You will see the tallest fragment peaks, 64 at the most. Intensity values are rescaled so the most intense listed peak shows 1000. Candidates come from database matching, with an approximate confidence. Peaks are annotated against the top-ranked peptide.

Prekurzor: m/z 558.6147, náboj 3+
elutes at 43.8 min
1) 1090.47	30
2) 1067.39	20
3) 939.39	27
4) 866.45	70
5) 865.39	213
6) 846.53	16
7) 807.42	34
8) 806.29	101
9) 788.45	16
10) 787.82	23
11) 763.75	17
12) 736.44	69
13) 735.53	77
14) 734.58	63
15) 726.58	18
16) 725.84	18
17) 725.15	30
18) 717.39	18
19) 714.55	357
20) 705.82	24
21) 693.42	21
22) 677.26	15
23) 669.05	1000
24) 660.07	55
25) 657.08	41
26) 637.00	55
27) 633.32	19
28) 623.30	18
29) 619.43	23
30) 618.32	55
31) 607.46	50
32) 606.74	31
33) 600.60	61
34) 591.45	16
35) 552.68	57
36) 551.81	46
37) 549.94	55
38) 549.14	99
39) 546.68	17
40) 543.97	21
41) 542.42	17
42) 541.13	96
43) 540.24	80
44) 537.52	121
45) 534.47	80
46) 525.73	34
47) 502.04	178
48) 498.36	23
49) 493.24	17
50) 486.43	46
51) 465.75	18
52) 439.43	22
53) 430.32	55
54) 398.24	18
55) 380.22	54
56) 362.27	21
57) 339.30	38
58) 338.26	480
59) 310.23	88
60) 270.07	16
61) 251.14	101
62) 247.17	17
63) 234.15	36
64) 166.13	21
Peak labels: 338.26 y2, 362.27 b3, 486.43 y8²⁺, 534.47 b9²⁺, 543.97 y9²⁺, 600.60 y10²⁺, 607.46 y5, 657.08 y11²⁺, 669.05 b12²⁺, 714.55 y12²⁺, 735.53 y6, 787.82 y13²⁺, 939.39 b8
Putative peptide: VM[Oxidation]DILDHVKPGDYR
Certainty: confident
Competing matches: n/a
Formula: C73H116N20O23S; Monoisotopic mass: 1672.8243 Da; Error: -1.2 ppm; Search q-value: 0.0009; Source protein: Leucyl aminopeptidase (Aminopeptidase T) (SAMN02745229_00281, A0A1M5QEV9); Residues: 177-190; Measured neutral mass: 1672.822 Da; Order taken from the database: H7-V8, P10-D12, Y13-R14

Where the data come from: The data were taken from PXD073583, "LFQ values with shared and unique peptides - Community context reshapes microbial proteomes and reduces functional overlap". Recorded for this sample: medium: YCFA medium. Protease: trypsin. Acquired with CID fragmentation. Fragment m/z values are accurate only to about 0.5.